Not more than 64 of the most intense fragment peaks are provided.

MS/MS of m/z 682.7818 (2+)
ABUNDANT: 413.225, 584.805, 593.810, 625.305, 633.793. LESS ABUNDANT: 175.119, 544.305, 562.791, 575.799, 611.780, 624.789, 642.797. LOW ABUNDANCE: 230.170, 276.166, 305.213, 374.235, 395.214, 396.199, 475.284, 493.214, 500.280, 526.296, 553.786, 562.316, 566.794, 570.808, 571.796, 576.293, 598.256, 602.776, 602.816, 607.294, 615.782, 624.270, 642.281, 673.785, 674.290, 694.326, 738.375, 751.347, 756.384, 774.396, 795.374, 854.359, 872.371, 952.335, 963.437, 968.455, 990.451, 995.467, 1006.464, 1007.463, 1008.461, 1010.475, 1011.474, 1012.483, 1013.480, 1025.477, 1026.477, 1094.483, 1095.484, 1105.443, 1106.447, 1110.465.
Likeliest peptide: (+304.21)-S(+79.97)TS(+79.97)PDHTR
Chance of being right: 98%
Mods: a TMTpro tag on the N-terminus, phosphorylation on S1 and phosphorylation on S3 | Elemental formula: C43[13C]7H84N14[15N]2O24P2 | Theoretical neutral mass: 1363.5495 Da | Error: -0.3 ppm | Matched intensity: 34% | From protein: A-kinase anchor protein 17A (AKAP17A, Q02040) | Position in protein: 638-645 | Species: Homo sapiens | Neutral mass: 1363.549 Da | Residues whose order the peaks leave open: S1-S3, P4-D5
Fragment assignments: precursor-H3PO4++ = 633.793, y3 = 413.225, y5 = 625.305, y1 = 175.119, b3-H3PO4 = 642.281, b5-H3PO4 = 854.359, y2 = 276.166, y5-H2O = 607.294, y3-H2O = 395.214, intact tag = 305.213, b2-H3PO4 = 475.284, y7-H3PO4 = 795.374, y6-H3PO4 = 694.326, b5 = 952.335, y3-NH3 = 396.199

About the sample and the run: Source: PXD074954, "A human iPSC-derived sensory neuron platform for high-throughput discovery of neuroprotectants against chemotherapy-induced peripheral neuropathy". The sample derives from Homo sapiens. Cleavage enzyme: trypsin. These are HCD spectra acquired on Orbitrap Ascend.